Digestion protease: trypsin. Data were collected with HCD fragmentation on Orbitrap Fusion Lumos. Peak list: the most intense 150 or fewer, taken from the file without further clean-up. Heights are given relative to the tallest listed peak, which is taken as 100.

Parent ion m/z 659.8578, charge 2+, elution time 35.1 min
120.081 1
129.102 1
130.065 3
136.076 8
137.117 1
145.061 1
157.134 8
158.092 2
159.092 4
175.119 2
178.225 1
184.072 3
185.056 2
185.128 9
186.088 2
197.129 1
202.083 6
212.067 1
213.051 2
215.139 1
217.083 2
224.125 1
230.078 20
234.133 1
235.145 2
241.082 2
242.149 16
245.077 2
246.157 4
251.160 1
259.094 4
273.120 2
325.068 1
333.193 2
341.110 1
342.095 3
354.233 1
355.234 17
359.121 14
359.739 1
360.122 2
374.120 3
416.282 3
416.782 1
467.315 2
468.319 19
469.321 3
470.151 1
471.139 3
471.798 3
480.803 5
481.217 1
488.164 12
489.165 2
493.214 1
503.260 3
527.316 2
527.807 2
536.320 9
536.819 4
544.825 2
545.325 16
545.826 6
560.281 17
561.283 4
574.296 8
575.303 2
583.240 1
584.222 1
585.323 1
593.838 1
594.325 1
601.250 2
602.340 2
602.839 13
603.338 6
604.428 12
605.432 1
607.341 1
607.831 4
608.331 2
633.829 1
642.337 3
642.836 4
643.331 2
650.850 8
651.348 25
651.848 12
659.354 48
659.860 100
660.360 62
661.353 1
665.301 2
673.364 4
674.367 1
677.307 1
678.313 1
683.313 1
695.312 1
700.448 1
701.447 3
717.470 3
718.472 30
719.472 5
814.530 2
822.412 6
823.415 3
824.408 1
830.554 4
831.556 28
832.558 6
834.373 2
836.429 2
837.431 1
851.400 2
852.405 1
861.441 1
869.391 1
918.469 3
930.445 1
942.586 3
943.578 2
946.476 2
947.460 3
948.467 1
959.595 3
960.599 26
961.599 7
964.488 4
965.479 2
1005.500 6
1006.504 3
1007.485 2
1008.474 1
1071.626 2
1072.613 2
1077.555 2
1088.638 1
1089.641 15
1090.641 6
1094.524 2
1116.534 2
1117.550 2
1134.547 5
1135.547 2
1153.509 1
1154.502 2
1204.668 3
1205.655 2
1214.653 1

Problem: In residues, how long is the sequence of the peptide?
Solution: 11 residues in total.

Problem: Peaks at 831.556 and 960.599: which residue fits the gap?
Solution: The step is 129.043; glutamate (E) has residue mass 129.043 and matches it.

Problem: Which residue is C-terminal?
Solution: Arginine [R].

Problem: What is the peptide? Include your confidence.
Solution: NDEELNK[+8.0142]LLGR[+10.0083], very strong

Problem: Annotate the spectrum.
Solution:
185.13  y1
242.15  y2
355.23  y3
468.32  y4
604.43  y5
718.47  y6
359.74  y6^2
831.56  y7
416.28  y7^2
960.60  y8
480.80  y8^2
1089.64  y9
545.33  y9^2
1204.67  y10
602.84  y10^2
230.08  b2
359.12  b3
488.16  b4
601.25  b5
851.40  b7
964.49  b8
701.45  y6-NH3
814.53  y7-NH3
942.59  y8-H2O
943.58  y8-NH3
471.80  y8-H2O^2
1071.63  y9-H2O
1072.61  y9-NH3
536.32  y9-H2O^2
593.84  y10-H2O^2
594.33  y10-NH3^2
212.07  b2-H2O
213.05  b2-NH3
341.11  b3-H2O
342.10  b3-NH3
470.15  b4-H2O
471.14  b4-NH3
583.24  b5-H2O
584.22  b5-NH3
834.37  b7-NH3
946.48  b8-H2O
947.46  b8-NH3
202.08  a2
650.85  precursor-H2O^2
651.35  precursor-NH3^2
659.86  precursor^2
217.08  int(DE-CO)
241.08  int(EE-H2O)
245.08  int(DE)
251.16  int(NK[+8.0142])
259.09  int(EE)
374.12  int(DEE)
360.12  b3 isotope
416.78  y7^2 isotope
469.32  y4 isotope
489.17  b4 isotope
536.82  y9-H2O^2 isotope
545.83  y9^2 isotope
603.34  y10^2 isotope
605.43  y5 isotope
651.85  precursor-NH3^2 isotope
660.36  precursor^2 isotope
719.47  y6 isotope
832.56  y7 isotope
852.41  b7 isotope
948.47  b8-NH3 isotope
961.60  y8 isotope
1090.64  y9 isotope

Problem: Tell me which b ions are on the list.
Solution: b2, b3, b4, b5, b7 and b8.